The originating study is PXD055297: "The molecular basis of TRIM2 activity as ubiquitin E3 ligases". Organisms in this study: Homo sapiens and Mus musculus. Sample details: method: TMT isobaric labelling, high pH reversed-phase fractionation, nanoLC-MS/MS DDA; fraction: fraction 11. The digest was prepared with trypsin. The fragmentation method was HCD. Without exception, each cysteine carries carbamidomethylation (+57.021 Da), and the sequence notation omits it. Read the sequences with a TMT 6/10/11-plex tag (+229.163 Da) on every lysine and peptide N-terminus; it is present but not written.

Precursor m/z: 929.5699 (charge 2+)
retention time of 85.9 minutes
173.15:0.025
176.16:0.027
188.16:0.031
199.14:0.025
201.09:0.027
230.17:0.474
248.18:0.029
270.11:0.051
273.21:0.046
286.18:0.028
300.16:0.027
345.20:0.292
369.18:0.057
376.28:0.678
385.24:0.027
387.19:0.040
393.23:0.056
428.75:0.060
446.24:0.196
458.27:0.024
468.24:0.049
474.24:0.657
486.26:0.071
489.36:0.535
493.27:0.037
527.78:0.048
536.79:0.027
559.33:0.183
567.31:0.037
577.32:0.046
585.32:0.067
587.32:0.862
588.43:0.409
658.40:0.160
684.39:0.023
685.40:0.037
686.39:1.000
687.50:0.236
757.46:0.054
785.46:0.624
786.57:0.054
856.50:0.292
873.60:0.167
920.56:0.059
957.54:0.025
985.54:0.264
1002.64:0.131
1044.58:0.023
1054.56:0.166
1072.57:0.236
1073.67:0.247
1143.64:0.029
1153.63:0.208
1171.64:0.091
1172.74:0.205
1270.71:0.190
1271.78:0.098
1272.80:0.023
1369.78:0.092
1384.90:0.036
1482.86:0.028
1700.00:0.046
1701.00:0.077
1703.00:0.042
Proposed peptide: DEIVVAESVVVIK (uncertain); DELVVAESVVVIK (uncertain)
The I/L forms fit the peaks equally well.
Measured neutral mass: 1857.125 Da
Assignments, taking the likeliest candidate: VV internal at 199.14; AE internal at 201.09; intact tag at 230.17; SVV internal at 286.18; VAE internal at 300.16; b1 at 345.20; y1 at 376.28; SVVV internal at 385.24; VAES internal at 387.19; a2 at 446.24; b2 at 474.24; y2 at 489.36; a3 at 559.33; b3 at 587.32; y3 at 588.43; a4 at 658.40; b4 at 686.39; y4 at 687.50; a5 at 757.46; b5 at 785.46; b6 at 856.50; y6 at 873.60; precursor-18(2+) at 920.56; a7 at 957.54; b7 at 985.54; y7 at 1002.64; a8 at 1044.58; b8-18 at 1054.56; b8 at 1072.57; y8 at 1073.67; a9 at 1143.64; b9-18 at 1153.63; b9 at 1171.64; y9 at 1172.74; b10 at 1270.71; b11 at 1369.78; y11 at 1384.90; b12 at 1482.86